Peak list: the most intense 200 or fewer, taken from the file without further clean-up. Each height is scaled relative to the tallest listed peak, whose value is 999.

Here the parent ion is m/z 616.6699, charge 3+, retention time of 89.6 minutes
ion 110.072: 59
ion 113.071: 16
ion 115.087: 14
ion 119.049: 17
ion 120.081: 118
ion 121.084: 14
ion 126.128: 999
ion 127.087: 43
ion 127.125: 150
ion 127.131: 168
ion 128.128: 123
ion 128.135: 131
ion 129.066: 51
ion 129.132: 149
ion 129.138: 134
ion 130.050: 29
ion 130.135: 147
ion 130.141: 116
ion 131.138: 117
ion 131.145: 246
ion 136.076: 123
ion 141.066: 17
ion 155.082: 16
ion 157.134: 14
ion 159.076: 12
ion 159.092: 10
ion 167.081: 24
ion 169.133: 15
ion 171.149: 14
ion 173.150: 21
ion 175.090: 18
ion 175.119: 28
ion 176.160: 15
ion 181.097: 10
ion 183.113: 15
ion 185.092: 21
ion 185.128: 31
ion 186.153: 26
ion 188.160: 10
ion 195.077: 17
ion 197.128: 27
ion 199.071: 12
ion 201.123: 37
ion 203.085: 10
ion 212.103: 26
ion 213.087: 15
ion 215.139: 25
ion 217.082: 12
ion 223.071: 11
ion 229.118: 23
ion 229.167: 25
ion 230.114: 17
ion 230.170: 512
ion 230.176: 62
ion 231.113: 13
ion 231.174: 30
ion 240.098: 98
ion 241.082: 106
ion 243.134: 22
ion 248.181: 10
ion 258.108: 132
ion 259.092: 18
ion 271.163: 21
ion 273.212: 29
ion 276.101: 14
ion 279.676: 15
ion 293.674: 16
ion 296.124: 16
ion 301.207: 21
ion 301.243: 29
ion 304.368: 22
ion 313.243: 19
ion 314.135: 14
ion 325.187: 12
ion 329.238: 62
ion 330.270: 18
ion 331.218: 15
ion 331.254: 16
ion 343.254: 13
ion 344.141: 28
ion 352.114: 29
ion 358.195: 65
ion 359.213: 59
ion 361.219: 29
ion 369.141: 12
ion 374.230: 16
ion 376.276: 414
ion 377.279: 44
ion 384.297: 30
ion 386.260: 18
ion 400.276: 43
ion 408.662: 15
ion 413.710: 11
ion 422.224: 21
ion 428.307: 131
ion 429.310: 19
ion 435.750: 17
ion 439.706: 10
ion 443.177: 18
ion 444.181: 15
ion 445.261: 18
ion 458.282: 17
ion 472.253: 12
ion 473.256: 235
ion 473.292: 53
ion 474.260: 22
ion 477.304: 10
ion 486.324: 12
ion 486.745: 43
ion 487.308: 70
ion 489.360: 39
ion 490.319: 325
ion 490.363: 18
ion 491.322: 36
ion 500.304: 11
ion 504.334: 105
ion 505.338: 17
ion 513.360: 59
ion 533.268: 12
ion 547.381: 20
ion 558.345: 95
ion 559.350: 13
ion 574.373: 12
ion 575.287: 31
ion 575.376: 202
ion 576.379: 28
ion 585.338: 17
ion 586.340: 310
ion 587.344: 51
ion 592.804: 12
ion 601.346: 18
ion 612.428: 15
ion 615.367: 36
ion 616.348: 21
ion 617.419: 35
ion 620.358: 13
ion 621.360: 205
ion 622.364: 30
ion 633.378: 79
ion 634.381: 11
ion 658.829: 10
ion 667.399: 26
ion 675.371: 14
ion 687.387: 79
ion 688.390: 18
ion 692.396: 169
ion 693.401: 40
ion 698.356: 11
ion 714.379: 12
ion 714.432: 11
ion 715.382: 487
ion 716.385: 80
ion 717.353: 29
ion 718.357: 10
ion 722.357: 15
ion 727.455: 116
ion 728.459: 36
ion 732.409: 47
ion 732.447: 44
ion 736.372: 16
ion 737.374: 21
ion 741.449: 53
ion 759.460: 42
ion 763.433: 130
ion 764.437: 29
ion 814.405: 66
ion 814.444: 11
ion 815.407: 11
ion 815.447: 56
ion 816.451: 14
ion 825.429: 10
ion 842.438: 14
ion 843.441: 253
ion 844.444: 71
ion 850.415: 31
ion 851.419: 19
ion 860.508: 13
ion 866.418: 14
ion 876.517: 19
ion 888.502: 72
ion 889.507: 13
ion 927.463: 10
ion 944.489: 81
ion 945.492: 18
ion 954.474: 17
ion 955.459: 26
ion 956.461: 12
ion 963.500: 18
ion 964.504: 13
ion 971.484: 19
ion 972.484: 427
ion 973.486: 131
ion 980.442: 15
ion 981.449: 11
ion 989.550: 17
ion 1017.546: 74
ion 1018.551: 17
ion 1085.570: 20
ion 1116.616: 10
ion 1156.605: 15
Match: (+229.16)-ENLEQEIAAMNK(+229.16), probability 99%
Modified residues: a TMT 6/10/11-plex tag on the N-terminus and a TMT 6/10/11-plex tag on K12
Formula: C73[13C]8H136N18[15N]2O26S
Mass error: +0.8 ppm
Explained intensity: 66%
Bonds covered: 11 of 11
Protein: Mitofusin-2 (MFN2, O95140)
Measured neutral mass: 1846.988 Da
Order not shown by the fragments: none
Peak assignments: 376.276 is y1 | 490.319 is y2 | 621.360 is y3 | 692.396 is y4 | 763.433 is y5 | 876.517 is y6 | 359.213 is b1 | 473.256 is b2 | 586.340 is b3 | 715.382 is b4 | 843.441 is b5 | 972.484 is b6 | 1085.570 is b7 | 1156.605 is b8 | 473.292 is y2-NH3 | 675.371 is y4-NH3 | 698.356 is b4-NH3 | 825.429 is b5-H2O | 954.474 is b6-H2O | 955.459 is b6-NH3 | 331.218 is a1 | 445.261 is a2 | 558.345 is a3 | 687.387 is a4 | 815.447 is a5 | 944.489 is a6 | 157.134 is internal IA-CO | 175.090 is internal AM-CO | 185.128 is internal IA | 203.085 is internal AM | 215.139 is internal LE-CO | 230.114 is internal EQ-CO | 240.098 is internal EQ-H2O | 243.134 is internal LE | 258.108 is internal EQ | 230.170 is whole tag | 126.128 is tag reporter | 127.125 is tag reporter | 127.131 is tag reporter | 128.128 is tag reporter | 128.135 is tag reporter | 129.132 is tag reporter | 129.138 is tag reporter | 130.135 is tag reporter | 130.141 is tag reporter | 131.138 is tag reporter | 131.145 is tag reporter | 231.174 is whole tag iso1 | 377.279 is y1 iso1 | 474.260 is b2 iso1 | 491.322 is y2 iso1 | 559.350 is a3 iso1 | 587.344 is b3 iso1 | 622.364 is y3 iso1 | 688.390 is a4 iso1 | 693.401 is y4 iso1 | 716.385 is b4 iso1 | 764.437 is y5 iso1 | 816.451 is a5 iso1 | 844.444 is b5 iso1 | 945.492 is a6 iso1 | 956.461 is b6-NH3 iso1 | 973.486 is b6 iso1

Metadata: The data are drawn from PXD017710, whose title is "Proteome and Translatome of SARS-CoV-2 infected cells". In terms of species, the sample is from Homo sapiens. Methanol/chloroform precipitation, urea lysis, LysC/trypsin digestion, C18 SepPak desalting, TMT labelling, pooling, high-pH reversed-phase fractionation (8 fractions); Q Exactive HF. The sample: run type: fraction series; material: cells; fraction: 3. Proteins were subjected to digestion with trypsin. Acquired on Q Exactive HF with HCD.